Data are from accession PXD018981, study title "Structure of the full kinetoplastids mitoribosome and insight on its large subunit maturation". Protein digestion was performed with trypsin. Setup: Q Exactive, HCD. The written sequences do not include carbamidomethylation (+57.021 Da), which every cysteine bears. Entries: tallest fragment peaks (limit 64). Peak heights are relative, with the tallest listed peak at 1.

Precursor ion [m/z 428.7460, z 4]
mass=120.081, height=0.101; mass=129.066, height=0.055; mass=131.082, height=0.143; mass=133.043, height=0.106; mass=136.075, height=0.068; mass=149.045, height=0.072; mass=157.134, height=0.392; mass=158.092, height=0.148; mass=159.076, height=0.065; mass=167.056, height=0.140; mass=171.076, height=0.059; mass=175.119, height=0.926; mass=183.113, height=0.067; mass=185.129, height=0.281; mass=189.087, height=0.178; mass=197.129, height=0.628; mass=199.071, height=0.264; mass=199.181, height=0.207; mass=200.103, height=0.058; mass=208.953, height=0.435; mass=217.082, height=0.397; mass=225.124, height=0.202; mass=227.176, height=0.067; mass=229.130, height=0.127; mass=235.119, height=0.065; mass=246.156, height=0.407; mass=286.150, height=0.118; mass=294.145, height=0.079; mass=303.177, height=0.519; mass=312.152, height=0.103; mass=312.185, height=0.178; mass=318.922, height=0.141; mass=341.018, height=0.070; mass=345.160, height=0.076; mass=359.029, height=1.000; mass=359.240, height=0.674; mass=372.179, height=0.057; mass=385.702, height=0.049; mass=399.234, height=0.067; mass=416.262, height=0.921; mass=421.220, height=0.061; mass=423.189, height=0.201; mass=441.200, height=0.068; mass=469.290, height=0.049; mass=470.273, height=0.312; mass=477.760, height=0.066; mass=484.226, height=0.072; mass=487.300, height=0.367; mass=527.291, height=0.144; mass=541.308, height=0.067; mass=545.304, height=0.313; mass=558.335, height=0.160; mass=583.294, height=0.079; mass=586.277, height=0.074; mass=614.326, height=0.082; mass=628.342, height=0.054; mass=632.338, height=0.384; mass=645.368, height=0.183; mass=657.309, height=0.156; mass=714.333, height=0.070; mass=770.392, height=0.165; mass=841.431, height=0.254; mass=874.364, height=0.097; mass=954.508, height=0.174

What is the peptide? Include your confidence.
LAPHHVDALLSAQIAR
Assignment confidence: confident, 99%

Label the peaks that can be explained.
[(175.119, "y1 +R"), (246.156, "y2 +A"), (359.240, "y3 +I"), (487.300, "y4 +Q"), (558.335, "y5 +A"), (645.368, "y6 +S"), (185.129, "b2 +LA"), (770.392, "b7"), (385.702, "b7(2+)"), (841.431, "b8 +A"), (421.220, "b8(2+)"), (954.508, "b9 +L"), (477.760, "b9(2+)"), (158.092, "y1-NH3"), (229.130, "y2-NH3"), (469.290, "y4-H2O"), (470.273, "y4-NH3"), (541.308, "y5-NH3"), (628.342, "y6-NH3"), (157.134, "a2"), (372.179, "int PHH"), (586.277, "int PHHVD"), (657.309, "int PHHVDA")]